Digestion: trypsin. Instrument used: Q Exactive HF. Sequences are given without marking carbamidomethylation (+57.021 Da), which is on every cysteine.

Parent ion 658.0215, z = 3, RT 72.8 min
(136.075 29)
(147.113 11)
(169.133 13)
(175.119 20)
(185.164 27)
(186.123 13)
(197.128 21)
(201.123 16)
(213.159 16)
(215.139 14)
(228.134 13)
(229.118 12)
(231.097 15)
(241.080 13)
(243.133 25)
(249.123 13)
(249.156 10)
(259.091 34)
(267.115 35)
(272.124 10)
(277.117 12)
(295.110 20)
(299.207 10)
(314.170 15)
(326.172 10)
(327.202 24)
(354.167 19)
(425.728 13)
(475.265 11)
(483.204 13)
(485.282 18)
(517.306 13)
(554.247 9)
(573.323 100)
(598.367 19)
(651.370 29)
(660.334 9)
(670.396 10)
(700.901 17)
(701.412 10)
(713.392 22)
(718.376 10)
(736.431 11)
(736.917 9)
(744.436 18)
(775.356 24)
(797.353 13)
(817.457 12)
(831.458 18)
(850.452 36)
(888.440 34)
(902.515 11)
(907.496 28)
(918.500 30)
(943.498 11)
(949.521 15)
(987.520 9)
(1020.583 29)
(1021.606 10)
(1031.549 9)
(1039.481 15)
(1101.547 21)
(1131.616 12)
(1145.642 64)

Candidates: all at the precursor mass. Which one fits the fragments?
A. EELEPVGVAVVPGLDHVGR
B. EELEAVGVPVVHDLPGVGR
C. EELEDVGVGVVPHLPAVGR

Best fit: B
Ion types: b and y; matched: 7 for A, 13 for B and 3 for C.

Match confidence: firm
Interpreted peaks: internal VP-CO (169.133) | y1 (175.119) | internal VP (197.128) | internal DL-CO (201.123) | internal EL-CO (215.139) | internal AVG (228.134) | internal DL (229.118) | a2 (231.097) | b2-H2O (241.080) | internal EL (243.133) | b2 (259.091) | internal LEA (314.170) | internal DLP (326.172) | internal AVGV (327.202) | b3-H2O (354.167) | y8++ (425.728) | y9++ (475.265) | b4-H2O (483.204) | y5 (485.282) | b5-H2O (554.247) | y11++ (573.323) | y6 (598.367) | y13++ (651.370) | y14++ (700.901) | y7 (713.392) | y8 (850.452) | y9 (949.521) | y11 (1145.642)